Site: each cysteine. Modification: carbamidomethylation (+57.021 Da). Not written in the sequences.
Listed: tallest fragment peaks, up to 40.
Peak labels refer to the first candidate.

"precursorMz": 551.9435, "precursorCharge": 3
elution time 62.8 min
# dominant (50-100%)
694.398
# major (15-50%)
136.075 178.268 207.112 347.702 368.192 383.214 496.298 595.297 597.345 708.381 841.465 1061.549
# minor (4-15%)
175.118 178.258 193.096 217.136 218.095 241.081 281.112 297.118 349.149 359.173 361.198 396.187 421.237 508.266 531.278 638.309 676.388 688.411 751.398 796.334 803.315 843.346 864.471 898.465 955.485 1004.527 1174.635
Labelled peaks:
175.118  y1
383.214  y3
496.298  y4
597.345  y5
694.398  y6
347.702  y6^2
841.465  y7
421.237  y7^2
1004.527  y8
1061.549  y9
531.278  y9^2
1174.635  y10
349.149  b3
676.388  y6-H2O
796.334  b7-NH3
207.112  a2
359.173  int. NML
136.075  immonium Y
Top hit: FSNMLGYFPTIAHR (confidence 99%)
Explained intensity: 58%
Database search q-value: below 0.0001
From protein: NADH-ubiquinone oxidoreductase chain 5 (ND5, A0A895G7R8)
Position in protein: 522-535
Neutral mass: 1652.809 Da

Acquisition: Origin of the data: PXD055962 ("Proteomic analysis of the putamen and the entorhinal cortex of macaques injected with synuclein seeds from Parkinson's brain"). Sample details: organism: Papio (baboon). Digestion was done with trypsin. Acquisition details: instrument Orbitrap Fusion Lumos, fragmentation HCD.